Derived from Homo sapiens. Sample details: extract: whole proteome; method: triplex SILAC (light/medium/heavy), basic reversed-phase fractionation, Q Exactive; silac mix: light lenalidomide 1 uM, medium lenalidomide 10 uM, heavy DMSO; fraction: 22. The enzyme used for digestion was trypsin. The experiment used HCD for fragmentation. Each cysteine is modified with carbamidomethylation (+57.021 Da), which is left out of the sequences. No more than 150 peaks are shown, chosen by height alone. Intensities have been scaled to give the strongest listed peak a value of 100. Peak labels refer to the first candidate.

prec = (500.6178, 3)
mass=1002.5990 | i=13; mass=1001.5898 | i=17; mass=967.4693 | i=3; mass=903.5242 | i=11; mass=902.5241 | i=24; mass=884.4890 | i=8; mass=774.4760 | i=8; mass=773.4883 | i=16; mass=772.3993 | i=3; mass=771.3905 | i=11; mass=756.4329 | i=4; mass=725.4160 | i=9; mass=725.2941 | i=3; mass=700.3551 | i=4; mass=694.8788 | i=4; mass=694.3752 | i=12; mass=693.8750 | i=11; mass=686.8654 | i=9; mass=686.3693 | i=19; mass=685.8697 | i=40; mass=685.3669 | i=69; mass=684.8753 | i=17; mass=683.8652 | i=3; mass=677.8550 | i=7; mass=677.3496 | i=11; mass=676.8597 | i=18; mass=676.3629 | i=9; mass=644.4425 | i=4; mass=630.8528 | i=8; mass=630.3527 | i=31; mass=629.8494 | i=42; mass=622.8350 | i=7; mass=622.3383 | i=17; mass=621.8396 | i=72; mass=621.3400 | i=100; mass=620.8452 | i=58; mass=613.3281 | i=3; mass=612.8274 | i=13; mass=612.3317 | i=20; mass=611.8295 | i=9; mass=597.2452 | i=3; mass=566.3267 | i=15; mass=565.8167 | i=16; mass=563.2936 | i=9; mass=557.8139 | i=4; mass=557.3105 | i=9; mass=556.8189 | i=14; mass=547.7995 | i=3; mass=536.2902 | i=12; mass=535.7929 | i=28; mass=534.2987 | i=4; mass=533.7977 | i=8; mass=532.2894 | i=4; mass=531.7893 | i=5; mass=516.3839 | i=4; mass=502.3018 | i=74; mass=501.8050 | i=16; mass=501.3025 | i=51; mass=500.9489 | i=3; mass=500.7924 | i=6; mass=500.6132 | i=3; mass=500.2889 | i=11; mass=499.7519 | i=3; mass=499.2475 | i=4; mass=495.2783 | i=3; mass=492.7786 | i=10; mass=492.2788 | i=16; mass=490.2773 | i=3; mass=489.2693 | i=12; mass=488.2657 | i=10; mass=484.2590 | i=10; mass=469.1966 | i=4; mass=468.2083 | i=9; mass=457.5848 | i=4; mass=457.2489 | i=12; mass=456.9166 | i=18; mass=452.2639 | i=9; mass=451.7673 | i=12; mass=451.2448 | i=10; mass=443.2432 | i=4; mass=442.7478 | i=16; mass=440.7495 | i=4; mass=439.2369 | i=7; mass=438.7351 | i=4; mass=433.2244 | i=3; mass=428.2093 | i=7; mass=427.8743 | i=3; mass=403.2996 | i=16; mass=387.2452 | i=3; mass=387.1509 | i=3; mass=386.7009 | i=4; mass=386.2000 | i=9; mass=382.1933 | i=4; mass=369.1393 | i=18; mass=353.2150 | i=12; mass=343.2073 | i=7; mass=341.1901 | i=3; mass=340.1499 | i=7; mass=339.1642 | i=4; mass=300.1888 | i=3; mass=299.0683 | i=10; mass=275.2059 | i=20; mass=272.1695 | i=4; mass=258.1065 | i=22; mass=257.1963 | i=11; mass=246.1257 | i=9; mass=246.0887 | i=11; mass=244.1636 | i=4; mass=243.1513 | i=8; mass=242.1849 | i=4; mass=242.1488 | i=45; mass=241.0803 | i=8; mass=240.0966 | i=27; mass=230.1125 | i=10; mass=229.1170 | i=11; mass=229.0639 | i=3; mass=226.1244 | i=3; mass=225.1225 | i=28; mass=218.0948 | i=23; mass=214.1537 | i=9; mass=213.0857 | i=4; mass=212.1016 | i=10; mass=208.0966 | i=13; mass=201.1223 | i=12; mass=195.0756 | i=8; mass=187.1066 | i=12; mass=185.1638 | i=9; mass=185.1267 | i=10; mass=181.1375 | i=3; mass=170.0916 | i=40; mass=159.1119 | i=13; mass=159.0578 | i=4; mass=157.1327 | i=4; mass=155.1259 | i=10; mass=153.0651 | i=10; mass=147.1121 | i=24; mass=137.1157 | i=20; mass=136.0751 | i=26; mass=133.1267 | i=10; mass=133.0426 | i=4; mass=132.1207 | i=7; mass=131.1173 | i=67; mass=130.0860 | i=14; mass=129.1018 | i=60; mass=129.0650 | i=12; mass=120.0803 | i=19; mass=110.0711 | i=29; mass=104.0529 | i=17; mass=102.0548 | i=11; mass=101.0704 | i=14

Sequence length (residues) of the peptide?
A total of 12 residues.

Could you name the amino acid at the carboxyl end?
K, lysine.

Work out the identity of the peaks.
y(1) +K (147.1121) | y(2) +K (275.2059) | y(3) +K (403.2996) | y(4) +L (516.3839) | y(5) +Q (644.4425) | y(6) +E (773.4883) | y(6)^2 (387.2452) | y(7) +E (902.5241) | y(7)^2 (451.7673) | y(8) +V (1001.5898) | y(9)^2 +E (565.8167) | y(10)^2 +Q (629.8494) | y(11)^2 +Q (693.8750) | b(2) +LQ (242.1488) | y(1)-18 (129.1018) | y(1)-17 (130.0860) | y(2)-18 (257.1963) | y(9)-18^2 (556.8189) | y(9)-17^2 (557.3105) | y(10)-18^2 (620.8452) | y(10)-17^2 (621.3400) | y(11)-18^2 (684.8753) | y(11)-17^2 (685.3669) | b(2)-17 (225.1225) | a(2) (214.1537) | parent^3 (500.6132) | internal-EEQ-18 (369.1393) | internal-EEQ (387.1509) | immonium Q (101.0704) | immonium E (102.0548) | b(2)-17+i (226.1244) | b(2)+i (243.1513) | parent^3+i (500.9489) | y(9)-17^2+i (557.8139) | y(10)-17^2+i (621.8396) | y(10)-17^2+2i (622.3383) | y(10)-17^2+3i (622.8350) | y(10)^2+i (630.3527) | y(10)^2+2i (630.8528) | y(11)-17^2+i (685.8697) | y(11)-17^2+2i (686.3693) | y(11)-17^2+3i (686.8654) | y(11)^2+i (694.3752) | y(11)^2+2i (694.8788) | y(7)+i (903.5242) | y(8)+i (1002.5990)

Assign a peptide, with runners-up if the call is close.
LQQEVEEQLKKK (99%)

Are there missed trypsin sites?
No cut occurred after K10 and K11, so the count is 2.

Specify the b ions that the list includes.
b2.

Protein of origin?
HAUS augmin-like complex subunit 4 (HAUS4, Q9H6D7), residues 164 to 175.